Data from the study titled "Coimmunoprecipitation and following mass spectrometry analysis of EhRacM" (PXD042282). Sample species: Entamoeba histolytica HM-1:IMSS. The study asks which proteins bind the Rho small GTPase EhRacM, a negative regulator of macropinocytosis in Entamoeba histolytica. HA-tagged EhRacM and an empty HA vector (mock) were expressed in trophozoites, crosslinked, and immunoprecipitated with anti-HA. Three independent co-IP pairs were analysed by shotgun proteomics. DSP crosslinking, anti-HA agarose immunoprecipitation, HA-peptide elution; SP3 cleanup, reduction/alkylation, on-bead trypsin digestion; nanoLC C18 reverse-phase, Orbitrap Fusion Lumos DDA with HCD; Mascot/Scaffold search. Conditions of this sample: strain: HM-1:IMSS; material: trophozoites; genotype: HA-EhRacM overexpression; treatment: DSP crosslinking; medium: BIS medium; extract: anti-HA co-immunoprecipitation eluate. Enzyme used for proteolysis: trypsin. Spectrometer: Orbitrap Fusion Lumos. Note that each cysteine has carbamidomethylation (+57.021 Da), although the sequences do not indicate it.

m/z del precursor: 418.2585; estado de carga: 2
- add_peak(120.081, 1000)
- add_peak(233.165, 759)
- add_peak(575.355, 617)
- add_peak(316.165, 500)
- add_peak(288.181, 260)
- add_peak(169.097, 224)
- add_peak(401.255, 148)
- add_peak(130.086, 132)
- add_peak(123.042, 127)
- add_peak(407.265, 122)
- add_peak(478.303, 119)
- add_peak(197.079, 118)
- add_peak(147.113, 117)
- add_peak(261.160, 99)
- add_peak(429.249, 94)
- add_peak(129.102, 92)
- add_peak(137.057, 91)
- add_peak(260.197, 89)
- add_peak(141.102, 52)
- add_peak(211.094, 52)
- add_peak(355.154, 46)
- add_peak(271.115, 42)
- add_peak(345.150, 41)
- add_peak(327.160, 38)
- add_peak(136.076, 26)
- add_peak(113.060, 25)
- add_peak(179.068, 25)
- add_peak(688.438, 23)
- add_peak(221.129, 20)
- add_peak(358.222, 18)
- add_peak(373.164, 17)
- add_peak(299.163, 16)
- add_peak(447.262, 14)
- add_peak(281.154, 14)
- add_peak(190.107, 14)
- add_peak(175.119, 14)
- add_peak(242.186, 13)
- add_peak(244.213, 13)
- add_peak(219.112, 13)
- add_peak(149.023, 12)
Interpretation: FLPAFIK
Match confidence: confident
Modified residues: none | Formula: C44H66N8O8 | Theoretical neutral mass: 834.5004 Da | Organism: Entamoeba histolytica | Measured neutral mass: 834.502 Da | Stretches of unproven order: none
Annotation:
120.081 imm(F)
129.102 y1-H2O
130.086 y1-NH3
141.102 PA-CO internal
147.113 y1
169.097 PA internal
219.112 AF internal
233.165 a2
242.186 y2-H2O
260.197 y2
261.160 b2
288.181 y5^2
316.165 PAF internal
401.255 a4
407.265 y3
429.249 b4
478.303 y4
575.355 y5
688.438 y6